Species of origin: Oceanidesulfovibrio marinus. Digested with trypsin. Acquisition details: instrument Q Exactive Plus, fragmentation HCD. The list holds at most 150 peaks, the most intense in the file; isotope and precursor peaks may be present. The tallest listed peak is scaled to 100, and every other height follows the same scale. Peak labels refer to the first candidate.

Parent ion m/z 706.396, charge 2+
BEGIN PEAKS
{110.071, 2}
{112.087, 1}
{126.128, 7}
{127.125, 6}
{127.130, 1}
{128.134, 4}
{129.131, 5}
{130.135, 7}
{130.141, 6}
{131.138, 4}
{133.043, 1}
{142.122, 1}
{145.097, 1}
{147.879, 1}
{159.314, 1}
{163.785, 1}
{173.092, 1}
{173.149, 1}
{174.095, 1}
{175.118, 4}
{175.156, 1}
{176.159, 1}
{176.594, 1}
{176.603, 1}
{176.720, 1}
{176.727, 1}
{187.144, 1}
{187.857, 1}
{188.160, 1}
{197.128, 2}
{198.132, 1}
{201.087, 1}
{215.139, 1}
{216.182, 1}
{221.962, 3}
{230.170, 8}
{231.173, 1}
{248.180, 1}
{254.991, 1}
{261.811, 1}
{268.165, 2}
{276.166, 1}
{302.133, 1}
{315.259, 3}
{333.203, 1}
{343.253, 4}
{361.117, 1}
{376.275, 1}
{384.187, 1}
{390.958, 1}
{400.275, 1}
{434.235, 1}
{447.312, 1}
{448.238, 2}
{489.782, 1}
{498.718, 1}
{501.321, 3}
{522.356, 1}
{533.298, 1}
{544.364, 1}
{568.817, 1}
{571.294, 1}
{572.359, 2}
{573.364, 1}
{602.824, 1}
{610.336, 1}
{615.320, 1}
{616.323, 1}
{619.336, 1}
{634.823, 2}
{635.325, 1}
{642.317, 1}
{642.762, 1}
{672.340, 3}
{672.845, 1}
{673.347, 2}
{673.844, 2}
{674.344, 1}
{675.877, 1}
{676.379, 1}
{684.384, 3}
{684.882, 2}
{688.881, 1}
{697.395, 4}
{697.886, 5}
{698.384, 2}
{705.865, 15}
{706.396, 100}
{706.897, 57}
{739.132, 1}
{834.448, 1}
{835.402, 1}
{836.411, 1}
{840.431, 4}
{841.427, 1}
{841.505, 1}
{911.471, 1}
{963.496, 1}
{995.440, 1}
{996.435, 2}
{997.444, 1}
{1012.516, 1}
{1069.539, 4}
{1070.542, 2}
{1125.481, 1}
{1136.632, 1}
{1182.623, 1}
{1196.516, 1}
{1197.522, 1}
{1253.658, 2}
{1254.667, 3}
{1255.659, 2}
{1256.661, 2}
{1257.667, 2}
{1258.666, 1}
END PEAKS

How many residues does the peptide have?
12 residues.

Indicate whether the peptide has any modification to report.
Yes, it bears a TMT 6/10/11-plex tag on the N-terminus.

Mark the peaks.
y1	175.118
y2	276.166
y4	434.235
y5	571.294
y6	672.340
y8	840.431
y9	911.471
y10	1012.516
y11	1069.539
b1	343.253
b2	400.275
b3	501.321
b4	572.359
b8^2+	489.782
b9^2+	533.298
b10	1136.632
b10^2+	568.817
b11^2+	619.336
b11-H2O^2+	610.336
a1	315.259
a4	544.364
precursor-H2O^2+	697.395
precursor-NH3^2+	697.886
precursor^2+	706.396
int(TA-CO)	145.097
int(TA)	173.092
immonium H	110.071
immonium R-NH3	112.087
whole tag	230.170
reporter ion	126.128
reporter ion	127.125
reporter ion	127.130
reporter ion	128.134
reporter ion	129.131
reporter ion	130.135
reporter ion	130.141
reporter ion	131.138
whole tag isotope	231.173
b4 isotope	573.364
y6 isotope	673.347
precursor-NH3^2+ isotope	698.384
precursor^2+ isotope	706.897
y8 isotope	841.427
y11 isotope	1070.542

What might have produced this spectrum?
(tmt)-LGTAPATHSATR - confident, 99%

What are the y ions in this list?
y1, y2, y4, y5, y6, y8, y9, y10 and y11.

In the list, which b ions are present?
b1, b2, b3, b4, b8, b9, b10 and b11.